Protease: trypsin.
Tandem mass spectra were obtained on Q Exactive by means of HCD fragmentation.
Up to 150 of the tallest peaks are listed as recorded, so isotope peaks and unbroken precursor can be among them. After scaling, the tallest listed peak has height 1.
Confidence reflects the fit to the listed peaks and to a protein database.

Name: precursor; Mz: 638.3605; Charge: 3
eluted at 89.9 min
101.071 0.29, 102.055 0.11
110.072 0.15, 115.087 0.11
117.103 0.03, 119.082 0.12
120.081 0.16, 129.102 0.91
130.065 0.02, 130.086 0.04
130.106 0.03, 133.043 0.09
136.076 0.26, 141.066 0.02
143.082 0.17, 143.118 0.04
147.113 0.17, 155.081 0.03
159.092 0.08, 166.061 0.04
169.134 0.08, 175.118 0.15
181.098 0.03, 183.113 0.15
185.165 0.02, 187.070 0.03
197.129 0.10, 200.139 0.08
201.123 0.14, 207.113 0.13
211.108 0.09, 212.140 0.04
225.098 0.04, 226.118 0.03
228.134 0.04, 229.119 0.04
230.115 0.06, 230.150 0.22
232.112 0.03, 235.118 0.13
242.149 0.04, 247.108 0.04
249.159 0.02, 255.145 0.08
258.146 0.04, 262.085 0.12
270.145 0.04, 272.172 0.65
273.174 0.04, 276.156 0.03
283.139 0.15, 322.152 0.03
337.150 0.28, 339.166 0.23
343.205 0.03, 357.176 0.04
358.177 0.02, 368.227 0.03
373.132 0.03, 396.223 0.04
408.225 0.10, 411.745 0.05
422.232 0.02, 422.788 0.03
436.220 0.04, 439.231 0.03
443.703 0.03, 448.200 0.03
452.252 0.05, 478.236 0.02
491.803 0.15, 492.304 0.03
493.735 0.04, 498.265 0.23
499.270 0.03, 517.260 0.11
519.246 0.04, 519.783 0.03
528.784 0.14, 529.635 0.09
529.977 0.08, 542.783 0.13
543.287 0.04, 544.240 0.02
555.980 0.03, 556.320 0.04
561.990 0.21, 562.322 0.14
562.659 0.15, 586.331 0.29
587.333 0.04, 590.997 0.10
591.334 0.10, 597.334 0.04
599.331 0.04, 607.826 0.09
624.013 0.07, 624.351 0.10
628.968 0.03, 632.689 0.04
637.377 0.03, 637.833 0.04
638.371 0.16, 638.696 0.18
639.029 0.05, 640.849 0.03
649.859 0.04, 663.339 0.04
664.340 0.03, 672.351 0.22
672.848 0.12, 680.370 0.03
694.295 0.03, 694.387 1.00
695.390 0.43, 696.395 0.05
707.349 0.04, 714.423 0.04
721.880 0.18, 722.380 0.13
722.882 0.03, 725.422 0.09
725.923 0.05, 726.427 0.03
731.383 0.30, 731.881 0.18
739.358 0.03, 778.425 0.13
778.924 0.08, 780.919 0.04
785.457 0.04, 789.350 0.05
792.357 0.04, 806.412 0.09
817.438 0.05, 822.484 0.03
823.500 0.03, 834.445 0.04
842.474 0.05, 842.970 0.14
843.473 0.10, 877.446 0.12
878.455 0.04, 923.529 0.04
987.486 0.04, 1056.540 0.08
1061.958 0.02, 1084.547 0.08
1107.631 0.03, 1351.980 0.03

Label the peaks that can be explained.
- y1 +R, 175.12
- y2 +P, 272.17
- y4 +PE, 498.27
- y5 +V, 597.33
- y6 +P, 694.39
- y7 +K, 822.48
- y7++, 411.75
- y8 +T, 923.53
- y14++, 725.42
- y15+++ +H, 529.64
- y16++ +P, 842.47
- y16+++, 561.99
- y17+++ +S, 591.00
- b1 +(+43.01)-V, 143.08
- b2 +S, 230.12
- b7, 707.35
- b8 +V, 806.41
- b9 +A, 877.45
- b9++, 439.23
- y2-NH3, 255.15
- b13-H2O++, 649.86
- a1, 115.09
- precursor-NH3+++, 632.69
- internal SPH, 322.15
- internal PHSGV, 478.24
- imm(E), 102.06
- imm(H), 110.07
- y2 iso1, 273.17
- y4 iso1, 499.27
- y16+++ iso1, 562.32
- y16+++ iso2, 562.66
- y17+++ iso1, 591.33
- y6 iso1, 695.39
- y6 iso2, 696.40
- y14++ iso1, 725.92
- y14++ iso2, 726.43
- b9 iso1, 878.46

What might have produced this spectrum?
1) (+43.01)-VSPHSGVVALTKPVPEPR (confidence 0.85)